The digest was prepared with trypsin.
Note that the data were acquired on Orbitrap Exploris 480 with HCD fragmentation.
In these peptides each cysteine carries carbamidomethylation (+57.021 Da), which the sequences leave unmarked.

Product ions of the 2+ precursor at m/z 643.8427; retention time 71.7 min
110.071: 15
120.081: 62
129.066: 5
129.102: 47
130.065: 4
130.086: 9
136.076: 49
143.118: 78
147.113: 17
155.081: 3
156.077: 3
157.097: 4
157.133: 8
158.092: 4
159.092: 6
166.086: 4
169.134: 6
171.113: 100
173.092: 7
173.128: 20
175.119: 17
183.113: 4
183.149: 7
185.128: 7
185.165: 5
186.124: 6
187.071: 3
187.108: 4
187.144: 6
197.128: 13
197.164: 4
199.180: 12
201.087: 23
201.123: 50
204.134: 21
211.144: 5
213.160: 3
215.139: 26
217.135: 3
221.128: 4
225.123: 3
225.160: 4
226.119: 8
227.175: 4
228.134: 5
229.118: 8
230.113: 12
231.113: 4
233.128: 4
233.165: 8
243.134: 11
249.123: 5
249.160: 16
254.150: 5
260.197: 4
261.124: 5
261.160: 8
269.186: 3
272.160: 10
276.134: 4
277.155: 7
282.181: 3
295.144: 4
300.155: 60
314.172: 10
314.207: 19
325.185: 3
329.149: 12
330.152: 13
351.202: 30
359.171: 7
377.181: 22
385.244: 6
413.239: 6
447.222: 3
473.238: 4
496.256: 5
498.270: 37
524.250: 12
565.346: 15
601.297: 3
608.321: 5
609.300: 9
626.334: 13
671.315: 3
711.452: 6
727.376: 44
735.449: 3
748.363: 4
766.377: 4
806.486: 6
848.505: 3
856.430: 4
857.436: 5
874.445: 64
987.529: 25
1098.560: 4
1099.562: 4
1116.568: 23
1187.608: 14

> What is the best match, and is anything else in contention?
* VAEIFTQFFGK 99%

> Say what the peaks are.
- b2, 171.113
- a2, 143.118
- y7, 874.445
- imm(F), 120.081
- b3, 300.155
- y1-18, 129.102
- y6, 727.376
- y4, 498.270
- y3, 351.202
- int EI-28, 215.139
- y8, 987.529
- int AE, 201.087
- y9, 1116.568
- int FTQ, 377.181
- y2, 204.134
- y1, 147.113
- y10, 1187.608
- y5, 626.334
- int TQ, 230.113
- int FTQF, 524.250
- int EI, 243.134
- int AEI, 314.172
- a3, 272.160
- y5-17, 609.300
- y1-17, 130.086
- int IF-28, 233.165
- int IF, 261.160
- int AE-28, 173.092
- int FTQ-18, 359.171
- a4, 385.244
- y2-18, 186.124
- b4, 413.239
- int FT, 249.123
- int QF, 276.134
- int FT-28, 221.128
- y2-17, 187.108
- y9-18 M+1, 1099.562
- y7-18, 856.430
- int FT-18, 231.113
- y9-18, 1098.560
- int FF, 295.144
- int EI-18, 225.123